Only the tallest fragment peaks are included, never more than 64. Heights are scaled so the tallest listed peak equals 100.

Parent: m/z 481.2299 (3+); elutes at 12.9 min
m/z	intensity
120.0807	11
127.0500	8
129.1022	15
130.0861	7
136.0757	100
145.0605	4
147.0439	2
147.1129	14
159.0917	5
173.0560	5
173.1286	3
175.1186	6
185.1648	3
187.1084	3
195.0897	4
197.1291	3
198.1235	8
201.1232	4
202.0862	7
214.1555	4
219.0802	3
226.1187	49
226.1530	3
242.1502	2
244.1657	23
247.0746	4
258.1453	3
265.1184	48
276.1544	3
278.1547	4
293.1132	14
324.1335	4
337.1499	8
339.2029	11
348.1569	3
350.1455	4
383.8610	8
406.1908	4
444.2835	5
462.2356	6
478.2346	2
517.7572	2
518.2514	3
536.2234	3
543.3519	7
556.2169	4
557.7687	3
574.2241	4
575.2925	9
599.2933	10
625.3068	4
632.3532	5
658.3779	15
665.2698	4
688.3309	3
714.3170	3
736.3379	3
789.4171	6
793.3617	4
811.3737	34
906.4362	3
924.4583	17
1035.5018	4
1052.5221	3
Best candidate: YEPQLPDHWEK
Posterior probability: 99%
Alternative assignments: none in contention
Calculated monoisotopic mass: 1440.6674 Da | Precursor mass error: +0.3 ppm | Cleavages seen: 9 of 10 | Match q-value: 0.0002 | Precursor neutral mass: 1440.668 Da
Fragment annotation: 129.1022 [y1-18], 130.0861 [y1-17], 136.0757 [imm Y], 147.1129 [y1], 159.0917 [imm W], 198.1235 [internal-PQ-28], 214.1555 [internal-QL-28], 226.1187 [internal-PQ], 242.1502 [internal-QL], 258.1453 [y2-18], 265.1184 [a2], 276.1544 [y2], 293.1132 [b2], 339.2029 [internal-PQL], 350.1455 [internal-PDH], 383.8610 [y9^3], 406.1908 [y6^2], 462.2356 [y3], 517.7572 [y8-18^2], 518.2514 [y8-17^2], 536.2234 [internal-PDHW], 575.2925 [y9^2], 599.2933 [y4], 665.2698 [internal-PDHWE], 714.3170 [y5], 793.3617 [y6-18], 811.3737 [y6], 924.4583 [y7], 1052.5221 [y8]

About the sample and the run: The sample: strain: H9c2. Digested with trypsin. Fragmented using HCD.